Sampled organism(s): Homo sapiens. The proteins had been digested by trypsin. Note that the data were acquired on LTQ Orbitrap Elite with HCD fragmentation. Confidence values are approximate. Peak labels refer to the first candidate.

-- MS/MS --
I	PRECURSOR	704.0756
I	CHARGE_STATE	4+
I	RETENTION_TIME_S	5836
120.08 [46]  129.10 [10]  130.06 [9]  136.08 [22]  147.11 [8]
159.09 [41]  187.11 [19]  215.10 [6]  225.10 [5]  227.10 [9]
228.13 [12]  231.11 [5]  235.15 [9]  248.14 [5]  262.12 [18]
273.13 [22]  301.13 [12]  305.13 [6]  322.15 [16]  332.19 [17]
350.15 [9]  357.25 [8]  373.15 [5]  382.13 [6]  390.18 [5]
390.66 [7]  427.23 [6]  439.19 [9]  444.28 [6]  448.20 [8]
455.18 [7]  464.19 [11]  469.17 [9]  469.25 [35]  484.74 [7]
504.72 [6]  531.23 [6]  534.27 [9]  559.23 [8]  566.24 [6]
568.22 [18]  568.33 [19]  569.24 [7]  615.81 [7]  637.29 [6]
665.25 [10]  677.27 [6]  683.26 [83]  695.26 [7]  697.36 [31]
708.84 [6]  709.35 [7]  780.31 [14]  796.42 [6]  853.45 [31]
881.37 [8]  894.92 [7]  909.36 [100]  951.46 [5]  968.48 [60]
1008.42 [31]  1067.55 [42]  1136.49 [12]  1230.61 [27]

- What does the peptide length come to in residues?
  24 residues.

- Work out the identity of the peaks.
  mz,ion
147.11,y1
332.19,y3
469.25,y4
697.36,y6
796.42,y7
853.45,y8
427.23,y8++
968.48,y9
484.74,y9++
1067.55,y10
534.27,y10++
1230.61,y11
615.81,y11++
708.84,y12++
215.10,b2
439.19,b4
683.26,b6
780.31,b7
390.66,b7++
909.36,b8
455.18,b8++
1008.42,b9
504.72,b9++
1136.49,b10
129.10,y1-H2O
894.92,y15-NH3++
665.25,b6-H2O
187.11,a2
225.10,internal SH
227.10,internal PE
228.13,internal VQ
262.12,internal FN
273.13,internal NW-CO
301.13,internal NW
322.15,internal WY-CO
350.15,internal WY
382.13,internal HED
390.18,internal QFN
448.20,internal FNW
464.19,internal NWY
469.17,internal SHED
120.08,imm F
136.08,imm Y
159.09,imm W
709.35,y12++ 13C

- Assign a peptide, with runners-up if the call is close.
  DVSHEDPEVQFNWYVDGVEVHNAK 99%

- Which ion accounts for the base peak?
  At m/z 909.36: b8, corresponding to the first 8 residues (DVSHEDPE), charge 1+.

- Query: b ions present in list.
  b2, b4, b6, b7, b8, b9 and b10.

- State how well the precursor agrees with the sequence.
  Calculation gives m/z 704.0755, hence an error of +0.1 ppm.